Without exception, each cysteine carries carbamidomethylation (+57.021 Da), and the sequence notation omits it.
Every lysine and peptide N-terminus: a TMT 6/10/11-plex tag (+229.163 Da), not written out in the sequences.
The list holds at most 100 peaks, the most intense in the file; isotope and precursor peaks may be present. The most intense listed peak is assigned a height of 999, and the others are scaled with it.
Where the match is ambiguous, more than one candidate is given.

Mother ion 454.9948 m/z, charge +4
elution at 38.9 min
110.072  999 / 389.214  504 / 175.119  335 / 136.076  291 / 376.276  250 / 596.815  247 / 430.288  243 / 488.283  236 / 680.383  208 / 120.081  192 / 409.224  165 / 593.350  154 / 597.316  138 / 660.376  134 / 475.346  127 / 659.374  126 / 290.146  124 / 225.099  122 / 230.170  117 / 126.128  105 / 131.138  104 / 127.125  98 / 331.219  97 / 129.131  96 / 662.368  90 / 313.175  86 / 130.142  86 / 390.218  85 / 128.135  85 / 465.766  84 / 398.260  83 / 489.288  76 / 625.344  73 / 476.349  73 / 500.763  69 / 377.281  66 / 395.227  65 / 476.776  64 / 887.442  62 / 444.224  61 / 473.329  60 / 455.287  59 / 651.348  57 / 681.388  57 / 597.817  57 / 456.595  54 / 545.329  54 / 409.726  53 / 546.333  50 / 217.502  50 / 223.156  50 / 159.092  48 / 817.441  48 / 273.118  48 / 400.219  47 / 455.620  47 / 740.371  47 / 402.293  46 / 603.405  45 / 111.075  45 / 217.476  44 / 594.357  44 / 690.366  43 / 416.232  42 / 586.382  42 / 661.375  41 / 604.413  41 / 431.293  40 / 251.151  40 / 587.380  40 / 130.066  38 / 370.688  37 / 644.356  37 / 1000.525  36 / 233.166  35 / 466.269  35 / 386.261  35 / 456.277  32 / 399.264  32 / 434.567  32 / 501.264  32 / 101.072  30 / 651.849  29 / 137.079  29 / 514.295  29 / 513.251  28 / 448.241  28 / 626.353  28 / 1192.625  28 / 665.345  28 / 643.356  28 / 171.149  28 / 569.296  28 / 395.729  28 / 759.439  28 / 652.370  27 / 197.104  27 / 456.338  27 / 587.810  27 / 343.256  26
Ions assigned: 175.12 = y1 +R | 290.15 = y2 +D | 389.21 = y3 +V | 488.28 = y4 +V | 625.34 = y5 +H | 313.18 = y5^2 | 740.37 = y6 +D | 370.69 = y6^2 | 887.44 = y7 +F | 444.22 = y7^2 | 1000.53 = y8 +L | 500.76 = y8^2 | 569.30 = y9^2 +H | 331.22 = b1 +T | 430.29 = b2 +V | 593.35 = b3 +Y | 680.38 = b4 +S | 817.44 = b5 +H | 409.22 = b5^2 | 465.77 = b6^2 +L | 1192.63 = b8 +FD | 596.82 = b8^2 | 665.35 = b9^2 +H | 273.12 = y2-17 | 662.37 = b4-18 | 400.22 = b5-18^2 | 587.81 = b8-18^2 | 402.29 = a2 | 197.10 = int SH-28 | 223.16 = int HL-28 | 225.10 = int SH | 251.15 = int HL | 110.07 = Imm-H | 120.08 = Imm-F | 136.08 = Imm-Y | 230.17 = tag ion | 126.13 = tag reporter | 127.13 = tag reporter | 128.14 = tag reporter | 129.13 = tag reporter | 130.14 = tag reporter | 131.14 = tag reporter | 111.08 = Imm-H isotope | 137.08 = Imm-Y isotope | 390.22 = y3 isotope | 409.73 = b5^2 isotope | 431.29 = b2 isotope | 466.27 = b6^2 isotope | 489.29 = y4 isotope | 501.26 = y8^2 isotope | 594.36 = b3 isotope | 597.32 = b8^2 isotope | 597.82 = b8^2 2nd isotope | 626.35 = y5 isotope | 681.39 = b4 isotope
Candidates:
1. TVYSHLFDHVVDR [99%]
PTMs: only the fixed ones
Theoretical neutral mass: 1815.9471 Da
Precursor error: +1.7 ppm
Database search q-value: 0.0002

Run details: The biological source of the sample is Rattus norvegicus. Sample conditions: material: adenohypophysis; multiplexed conditions: negative control and GnRH (gonadorelin) treated. The peptides come from proteins digested with trypsin. The peptide ions were fragmented by HCD; the mass spectrometer was Q Exactive HF.